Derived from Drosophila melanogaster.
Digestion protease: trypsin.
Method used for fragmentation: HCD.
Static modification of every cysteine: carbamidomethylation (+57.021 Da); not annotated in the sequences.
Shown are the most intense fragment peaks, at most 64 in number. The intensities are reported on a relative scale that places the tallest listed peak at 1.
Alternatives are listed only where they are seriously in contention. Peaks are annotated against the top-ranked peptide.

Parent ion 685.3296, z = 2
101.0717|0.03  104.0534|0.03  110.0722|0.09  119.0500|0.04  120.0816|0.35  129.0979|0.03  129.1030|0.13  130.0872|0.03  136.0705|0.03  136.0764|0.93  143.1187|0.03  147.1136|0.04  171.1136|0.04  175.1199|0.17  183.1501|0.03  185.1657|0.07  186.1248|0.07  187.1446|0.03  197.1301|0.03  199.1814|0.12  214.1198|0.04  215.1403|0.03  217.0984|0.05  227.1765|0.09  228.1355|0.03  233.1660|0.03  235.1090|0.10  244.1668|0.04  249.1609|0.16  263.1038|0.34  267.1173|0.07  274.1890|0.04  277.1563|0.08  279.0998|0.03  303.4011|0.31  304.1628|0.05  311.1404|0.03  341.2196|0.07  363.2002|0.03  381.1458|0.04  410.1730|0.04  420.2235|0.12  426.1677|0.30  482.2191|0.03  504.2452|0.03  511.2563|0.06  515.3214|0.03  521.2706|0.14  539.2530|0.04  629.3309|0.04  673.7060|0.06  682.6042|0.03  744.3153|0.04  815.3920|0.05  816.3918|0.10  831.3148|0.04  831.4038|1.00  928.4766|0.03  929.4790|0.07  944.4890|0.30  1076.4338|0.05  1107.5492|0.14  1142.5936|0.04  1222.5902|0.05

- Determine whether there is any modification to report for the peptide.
  The answer is no.

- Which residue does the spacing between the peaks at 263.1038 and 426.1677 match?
  The difference is 163.0639, which corresponds to tyrosine (Y), residue mass 163.0633.

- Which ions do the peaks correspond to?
  y1 175.1199
y3 363.2002
y4 420.2235
y5 521.2706
y7 831.4038
y8 944.4890
y9 1107.5492
y10 1222.5902
b2 263.1038
b3 426.1677
b4 539.2530
y5-NH3 504.2452
a2 235.1090
a4 511.2563
int(YI-CO) 249.1609
int(YI) 277.1563
int(DY) 279.0998
int(FY) 311.1404
imm. F 120.0816
imm. Y 136.0764

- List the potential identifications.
  FDYIFYTGSTR (almost certain, 99%)

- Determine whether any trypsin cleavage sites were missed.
  No, none.

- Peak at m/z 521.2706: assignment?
  m/z 521.2706 represents y5, namely the last 5 residues (TGSTR), charge 1+.